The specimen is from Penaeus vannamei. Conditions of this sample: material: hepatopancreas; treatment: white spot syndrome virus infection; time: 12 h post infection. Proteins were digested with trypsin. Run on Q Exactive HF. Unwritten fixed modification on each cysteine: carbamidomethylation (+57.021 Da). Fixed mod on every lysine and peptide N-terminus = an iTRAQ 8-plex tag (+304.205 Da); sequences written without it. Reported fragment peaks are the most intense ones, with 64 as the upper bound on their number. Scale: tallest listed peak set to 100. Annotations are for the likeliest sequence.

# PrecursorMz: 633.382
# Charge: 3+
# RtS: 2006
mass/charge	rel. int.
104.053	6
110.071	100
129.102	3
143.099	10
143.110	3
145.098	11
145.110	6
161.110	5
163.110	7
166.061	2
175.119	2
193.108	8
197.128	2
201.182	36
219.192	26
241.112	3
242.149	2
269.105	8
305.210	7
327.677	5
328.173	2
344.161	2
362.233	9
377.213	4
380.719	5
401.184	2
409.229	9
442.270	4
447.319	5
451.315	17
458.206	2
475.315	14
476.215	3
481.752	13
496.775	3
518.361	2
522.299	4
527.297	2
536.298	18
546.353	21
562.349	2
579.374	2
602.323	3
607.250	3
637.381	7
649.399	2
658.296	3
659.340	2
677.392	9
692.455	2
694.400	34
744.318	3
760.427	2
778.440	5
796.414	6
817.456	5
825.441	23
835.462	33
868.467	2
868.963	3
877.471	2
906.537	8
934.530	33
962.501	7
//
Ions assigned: imm. H (110.071), cleaved tag (305.210), b3++ (327.677), b4++ (377.213), b1 (442.270), y1 (451.315), b7-H2O++ (496.775), y2-NH3 (562.349), y2 (579.374), y3 (692.455)
ID: HPDVLGSPVIQK (0.98)
Molecular formula: C72[13C]14H144N22[15N]2O23
Monoisotopic mass: 1897.1247 Da
Share of listed intensity explained: 25%
Organism: Penaeus vannamei
Order not shown by the fragments: P2-D3, L5-V9
Another precursor seems to contribute: GLAMTGVHMGGEK/3 at m/z 632.68, with b2 (475.315), b3 (546.353), y3 (637.381), b4 (677.392), y4 (694.400), b5 (778.440), y5 (825.441), b6 (835.462), b7 (934.530), y6 (962.501)